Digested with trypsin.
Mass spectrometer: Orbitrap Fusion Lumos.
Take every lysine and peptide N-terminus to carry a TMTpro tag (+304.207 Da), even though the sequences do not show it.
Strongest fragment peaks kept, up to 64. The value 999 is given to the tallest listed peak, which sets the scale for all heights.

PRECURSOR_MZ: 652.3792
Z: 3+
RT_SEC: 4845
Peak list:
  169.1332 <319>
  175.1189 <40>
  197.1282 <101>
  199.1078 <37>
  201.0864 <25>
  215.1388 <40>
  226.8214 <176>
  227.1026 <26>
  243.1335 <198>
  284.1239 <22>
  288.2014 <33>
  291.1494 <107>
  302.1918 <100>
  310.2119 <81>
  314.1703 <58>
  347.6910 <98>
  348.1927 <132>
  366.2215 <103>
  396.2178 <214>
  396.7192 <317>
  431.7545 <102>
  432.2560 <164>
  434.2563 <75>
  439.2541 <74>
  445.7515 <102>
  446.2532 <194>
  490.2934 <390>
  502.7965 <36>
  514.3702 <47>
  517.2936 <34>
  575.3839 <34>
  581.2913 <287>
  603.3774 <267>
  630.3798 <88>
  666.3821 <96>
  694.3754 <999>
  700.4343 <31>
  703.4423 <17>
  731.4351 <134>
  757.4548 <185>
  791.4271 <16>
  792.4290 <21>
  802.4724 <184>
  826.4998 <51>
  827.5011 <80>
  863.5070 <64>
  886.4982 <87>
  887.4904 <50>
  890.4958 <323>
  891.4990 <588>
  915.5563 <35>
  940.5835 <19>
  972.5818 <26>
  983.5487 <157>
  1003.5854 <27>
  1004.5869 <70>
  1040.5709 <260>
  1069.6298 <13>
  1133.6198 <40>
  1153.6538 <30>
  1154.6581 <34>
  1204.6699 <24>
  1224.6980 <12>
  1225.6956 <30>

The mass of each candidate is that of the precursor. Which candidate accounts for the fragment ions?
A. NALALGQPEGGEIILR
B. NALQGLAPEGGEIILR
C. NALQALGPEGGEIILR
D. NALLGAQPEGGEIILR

C
The counts of b and y ions that match are 11 for A, 13 for B, 17 for C and 11 for D.

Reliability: 0.99
Peak annotations: 175.12 is y1; 284.12 is internal-GPE; 288.20 is y2; 490.29 is b2; 514.37 is y4; 575.38 is a3; 603.38 is b3; 700.43 is y6; 703.44 is a4; 731.44 is b4; 757.45 is y7; 802.47 is b5; 886.50 is y8; 915.56 is b6; 972.58 is b7; 983.55 is y9; 1040.57 is y10; 1069.63 is b8; 1153.65 is y11; 1154.66 is y11 iso1; 1224.70 is y12